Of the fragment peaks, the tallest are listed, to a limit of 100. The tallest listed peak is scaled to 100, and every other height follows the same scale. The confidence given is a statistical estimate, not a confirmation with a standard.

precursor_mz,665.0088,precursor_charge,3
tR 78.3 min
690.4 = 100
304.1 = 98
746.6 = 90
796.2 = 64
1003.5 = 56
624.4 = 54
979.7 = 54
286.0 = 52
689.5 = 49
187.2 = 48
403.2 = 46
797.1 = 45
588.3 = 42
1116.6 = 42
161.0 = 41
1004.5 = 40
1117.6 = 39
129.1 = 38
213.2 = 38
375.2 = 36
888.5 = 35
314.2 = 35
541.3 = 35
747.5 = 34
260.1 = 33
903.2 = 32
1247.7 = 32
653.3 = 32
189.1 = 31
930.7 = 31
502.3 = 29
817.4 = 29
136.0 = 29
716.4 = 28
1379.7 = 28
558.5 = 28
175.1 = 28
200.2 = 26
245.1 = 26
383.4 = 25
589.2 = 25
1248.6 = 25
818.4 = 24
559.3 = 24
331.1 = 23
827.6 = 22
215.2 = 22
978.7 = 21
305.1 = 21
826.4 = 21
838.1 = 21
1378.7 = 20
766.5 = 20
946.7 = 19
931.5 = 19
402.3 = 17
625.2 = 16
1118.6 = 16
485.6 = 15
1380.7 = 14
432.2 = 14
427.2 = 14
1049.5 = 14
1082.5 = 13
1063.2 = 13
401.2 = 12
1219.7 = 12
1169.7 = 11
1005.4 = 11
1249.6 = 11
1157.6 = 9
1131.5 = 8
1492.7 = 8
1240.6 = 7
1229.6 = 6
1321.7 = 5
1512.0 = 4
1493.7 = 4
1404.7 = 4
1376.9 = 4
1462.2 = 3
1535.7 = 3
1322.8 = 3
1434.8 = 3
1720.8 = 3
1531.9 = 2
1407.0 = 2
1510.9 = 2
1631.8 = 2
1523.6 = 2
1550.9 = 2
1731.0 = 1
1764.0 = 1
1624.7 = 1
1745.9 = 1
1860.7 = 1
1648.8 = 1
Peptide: TSDVVIMMLDATKGEVQR [99%]
Elemental formula: C83H145N23O29S2
Share of listed intensity explained: 41%
Bonds covered: 15 of 17
Taxon: Xenopus laevis
Precursor neutral mass: 1992.005 Da
Order not fixed by the main ion series: G14-E15, V16-Q17
Matched peaks: y1+ at 175.1, y3+ at 402.3, y5+ at 588.3, y6+ at 716.4, y7+ at 817.4, y8+ at 888.5, y9+ at 1003.5, y10+ at 1116.6, y11+ at 1247.7, y11++ at 624.4, y12+ at 1378.7, y13++ at 746.6, y14++ at 796.2, y16++ at 903.2, y17++ at 946.7, b2+ at 189.1, b3+ at 304.1, b4+ at 403.2, y11-H2O+ at 1229.6, a2+ at 161.0, a4+ at 375.2, y9++ or b5+ at 502.3, y9+ isotope at 1004.5, y11+ isotope at 1248.6

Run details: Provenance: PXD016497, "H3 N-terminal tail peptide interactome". Source species: Xenopus laevis. Conditions of this sample: material: egg extract; extract: biotinylated H3.3 N-terminal tail peptide pull-down, streptavidin beads. Proteolysis was carried out with trypsin. Precursors were fragmented using HCD; instrument: Orbitrap Fusion. Fragment m/z values are accurate only to about 0.5.